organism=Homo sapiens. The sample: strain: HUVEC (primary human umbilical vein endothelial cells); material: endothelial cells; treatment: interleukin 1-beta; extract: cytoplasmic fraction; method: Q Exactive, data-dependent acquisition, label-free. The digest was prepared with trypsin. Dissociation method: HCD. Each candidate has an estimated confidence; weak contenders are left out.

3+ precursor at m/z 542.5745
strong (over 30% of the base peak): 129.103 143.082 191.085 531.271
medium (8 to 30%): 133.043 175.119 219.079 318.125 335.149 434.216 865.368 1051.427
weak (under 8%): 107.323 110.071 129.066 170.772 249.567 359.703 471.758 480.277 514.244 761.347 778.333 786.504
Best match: SMLDKGESSC[Carbamidomethyl]PVC[Carbamidomethyl]R, 0.99
Modifications: carbamidomethylation on C10 and carbamidomethylation on C13
Elemental formula: C63H108N20O24S3
Theoretical neutral mass: 1624.7007 Da
Error: +0.6 ppm
From protein: Tripartite motif-containing protein 5 (TRIM5, Q9C035)
Protein's organism: Homo sapiens
Order not shown by the fragments: S1-M2, L3-K5, G6-E7, S9-C10
Marked peaks: 531.271 is y4 | 191.085 is a2 | 1051.427 is y9 | 133.043 is Imm-C(cam) | 865.368 is y7 | 219.079 is b2 | 175.119 is y1 | 434.216 is y3 | 335.149 is y2 | 318.125 is y2-NH3 | 514.244 is y4-NH3 | 778.333 is y6 | 761.347 is b7